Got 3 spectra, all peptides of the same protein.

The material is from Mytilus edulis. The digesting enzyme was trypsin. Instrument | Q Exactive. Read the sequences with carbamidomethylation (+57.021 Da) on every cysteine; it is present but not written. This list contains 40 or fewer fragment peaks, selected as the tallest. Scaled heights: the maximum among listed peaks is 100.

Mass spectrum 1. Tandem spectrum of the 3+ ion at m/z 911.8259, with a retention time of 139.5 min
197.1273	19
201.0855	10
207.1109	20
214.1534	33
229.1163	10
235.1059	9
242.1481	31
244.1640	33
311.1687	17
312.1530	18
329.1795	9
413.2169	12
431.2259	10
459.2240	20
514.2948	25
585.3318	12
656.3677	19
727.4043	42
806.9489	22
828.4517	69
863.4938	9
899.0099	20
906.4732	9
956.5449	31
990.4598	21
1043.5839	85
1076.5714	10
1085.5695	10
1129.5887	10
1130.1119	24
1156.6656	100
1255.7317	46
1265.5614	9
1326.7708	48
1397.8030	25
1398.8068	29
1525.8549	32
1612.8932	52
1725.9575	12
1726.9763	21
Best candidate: QLSFAENFALSGAAAVISKTAAAPIER
Confidence in the match: 99%
Interpreted peaks: 201.0855 = internal AE | 207.1109 = internal SF-CO | 214.1534 = a2 | 235.1059 = internal SF | 242.1481 = b2 | 311.1687 = b3-H2O | 312.1530 = b3-NH3 | 329.1795 = b3 | 459.2240 = b4-NH3 | 514.2948 = y4 | 585.3318 = y5 | 656.3677 = y6 | 727.4043 = y7 | 806.9489 = y17^2 | 828.4517 = y8 | 863.4938 = y18^2 | 899.0099 = y19^2 | 956.5449 = y9 | 990.4598 = b9-H2O | 1043.5839 = y10 | 1085.5695 = y22-NH3^2 | 1156.6656 = y11 | 1255.7317 = y12 | 1326.7708 = y13 | 1397.8030 = y14 | 1398.8068 = y14 iso1 | 1525.8549 = y16 | 1612.8932 = y17

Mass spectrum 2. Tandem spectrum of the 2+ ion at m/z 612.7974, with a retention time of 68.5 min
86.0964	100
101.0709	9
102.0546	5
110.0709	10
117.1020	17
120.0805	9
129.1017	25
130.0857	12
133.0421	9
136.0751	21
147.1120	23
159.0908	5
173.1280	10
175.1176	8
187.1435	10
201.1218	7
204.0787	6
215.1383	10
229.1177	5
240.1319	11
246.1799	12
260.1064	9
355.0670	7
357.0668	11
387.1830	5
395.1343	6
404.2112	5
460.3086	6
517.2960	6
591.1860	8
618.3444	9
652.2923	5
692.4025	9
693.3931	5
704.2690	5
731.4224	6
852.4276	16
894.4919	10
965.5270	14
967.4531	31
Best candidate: GSIDCTMTIVK
Confidence in the match: 90%
Interpreted peaks: 86.0964 = immonium L/I | 129.1017 = y1-H2O | 130.0857 = y1-NH3 | 133.0421 = immonium C(cam) | 147.1120 = y1 | 173.1280 = internal SI-CO | 187.1435 = internal TI-CO | 201.1218 = internal SI | 215.1383 = internal TI | 229.1177 = internal ID | 240.1319 = b3-H2O | 246.1799 = y2 | 460.3086 = y4 | 692.4025 = y6 | 852.4276 = y7 | 967.4531 = y8

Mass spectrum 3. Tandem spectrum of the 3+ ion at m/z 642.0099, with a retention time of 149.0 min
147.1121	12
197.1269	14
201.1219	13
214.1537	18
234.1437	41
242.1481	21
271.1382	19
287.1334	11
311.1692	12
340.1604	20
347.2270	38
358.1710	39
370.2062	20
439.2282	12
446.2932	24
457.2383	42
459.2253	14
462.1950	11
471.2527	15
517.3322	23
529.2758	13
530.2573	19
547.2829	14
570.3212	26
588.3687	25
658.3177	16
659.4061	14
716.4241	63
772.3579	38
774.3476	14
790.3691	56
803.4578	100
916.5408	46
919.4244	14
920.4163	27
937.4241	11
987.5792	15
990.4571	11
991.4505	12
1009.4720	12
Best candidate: QLSFAENFALSGAAAVISK
Confidence in the match: 99%
Interpreted peaks: 147.1121 = y1 | 201.1219 = internal LS | 214.1537 = a2 | 234.1437 = y2 | 242.1481 = b2 | 271.1382 = internal GAAA | 287.1334 = internal SGAA | 311.1692 = b3-H2O | 347.2270 = y3 | 446.2932 = y4 | 459.2253 = b4-NH3 | 462.1950 = internal FAEN | 517.3322 = y5 | 529.2758 = b5-H2O | 530.2573 = b5-NH3 | 547.2829 = b5 | 588.3687 = y6 | 658.3177 = b6-H2O | 659.4061 = y7 | 716.4241 = y8 | 772.3579 = b7-H2O | 790.3691 = b7 | 803.4578 = y9 | 916.5408 = y10 | 919.4244 = b8-H2O | 920.4163 = b8-NH3 | 987.5792 = y11 | 990.4571 = b9-H2O | 991.4505 = b9-NH3

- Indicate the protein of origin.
  ADP/ATP translocase (MEDL_43957, A0A8S3TBB4).

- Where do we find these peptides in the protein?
  QLSFAENFALSGAAAVISK (28-46), QLSFAENFALSGAAAVISKTAAAPIER (28-54), GSIDCTMTIVK (273-283).

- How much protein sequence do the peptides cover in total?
  Out of 327 residues, 38; that is 12%.